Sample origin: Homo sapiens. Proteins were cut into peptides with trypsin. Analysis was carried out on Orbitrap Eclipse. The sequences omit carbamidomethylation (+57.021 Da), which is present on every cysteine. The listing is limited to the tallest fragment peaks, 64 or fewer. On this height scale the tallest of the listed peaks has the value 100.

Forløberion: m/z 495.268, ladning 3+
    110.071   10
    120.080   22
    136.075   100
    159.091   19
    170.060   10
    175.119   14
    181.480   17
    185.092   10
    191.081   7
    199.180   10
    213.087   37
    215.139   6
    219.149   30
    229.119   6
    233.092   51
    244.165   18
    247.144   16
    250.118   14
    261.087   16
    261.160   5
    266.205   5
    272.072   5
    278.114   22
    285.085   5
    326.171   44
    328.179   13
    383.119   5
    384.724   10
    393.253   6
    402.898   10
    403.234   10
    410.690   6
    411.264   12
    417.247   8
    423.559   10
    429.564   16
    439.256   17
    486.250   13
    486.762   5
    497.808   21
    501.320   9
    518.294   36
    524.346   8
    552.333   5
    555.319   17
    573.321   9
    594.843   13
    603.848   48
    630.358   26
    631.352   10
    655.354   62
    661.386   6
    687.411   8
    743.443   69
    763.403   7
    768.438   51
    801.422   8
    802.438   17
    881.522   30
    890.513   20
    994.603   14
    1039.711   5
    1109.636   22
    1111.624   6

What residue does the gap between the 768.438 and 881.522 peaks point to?
The two peaks differ by 113.084; this matches leucine or isoleucine (L/I), residue mass 113.084.

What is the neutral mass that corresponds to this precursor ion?
1482.782 Da, the result of (m/z minus 1.00728) times 3.

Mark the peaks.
[(175.119, "y1"), (417.247, "y3"), (518.294, "y4"), (655.354, "y5"), (328.179, "y5 2+"), (768.438, "y6"), (384.724, "y6 2+"), (881.522, "y7"), (994.603, "y8"), (497.808, "y8 2+"), (1109.636, "y9"), (555.319, "y9 2+"), (603.848, "y10 2+"), (402.898, "y10 3+"), (278.114, "b2"), (594.843, "y10-H2O 2+"), (261.087, "b2-NH3"), (250.118, "a2"), (185.092, "int(PD-CO)"), (213.087, "int(PD)"), (215.139, "int(TL)"), (229.119, "int(DL)"), (326.171, "int(PDL)"), (439.256, "int(PDLL)"), (110.071, "imm. H"), (136.075, "imm. Y"), (403.234, "y10 3+ iso1")]

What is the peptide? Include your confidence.
YNPDLLLHTLER (near certain)